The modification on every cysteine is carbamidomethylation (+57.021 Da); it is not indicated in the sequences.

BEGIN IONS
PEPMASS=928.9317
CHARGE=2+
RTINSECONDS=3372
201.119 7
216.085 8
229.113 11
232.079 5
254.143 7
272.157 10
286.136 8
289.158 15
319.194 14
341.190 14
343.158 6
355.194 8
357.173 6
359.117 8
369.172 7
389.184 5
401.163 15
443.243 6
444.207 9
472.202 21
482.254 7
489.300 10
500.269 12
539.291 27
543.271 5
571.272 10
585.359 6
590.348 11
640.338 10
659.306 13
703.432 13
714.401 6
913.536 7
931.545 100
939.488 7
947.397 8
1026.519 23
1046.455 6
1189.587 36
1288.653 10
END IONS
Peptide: TGLTFYQVCQPGTDNR, probable
Calculated mass: 1855.8523 Da; Precursor error: -1.9 ppm; Intensity explained: 13%; Bonds covered: 5 of 15; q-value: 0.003; Protein: Phage particle protein (gp47, A9J7E3); Residues: 14-29; Organism: Pseudomonas phage; Measured neutral mass: 1855.849 Da; Specificity: one end was not made by the enzyme; Order taken from the database: T1-L3, T4-Q7, C9-Q10, P11-D14, N15-R16
Peaks accounted for:
- b3-H2O+, 254.143
- b3+, 272.157
- y2+, 289.158
- b4-H2O+, 355.194
- y6+, 659.306
- y8+, 947.397
- y9+, 1046.455

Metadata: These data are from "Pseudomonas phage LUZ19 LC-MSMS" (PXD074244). The sample derives from Pseudomonas phage LUZ19. SDT buffer lysis (SDS, DTT, 95°C), FASP trypsin digestion; nanoLC on Acclaim PepMap C18 (100 min gradient) with Impact II QTOF, CaptiveSpray nanoBooster, data-dependent CID MS/MS. The protease used was trypsin. The mass spectrometer was impact II.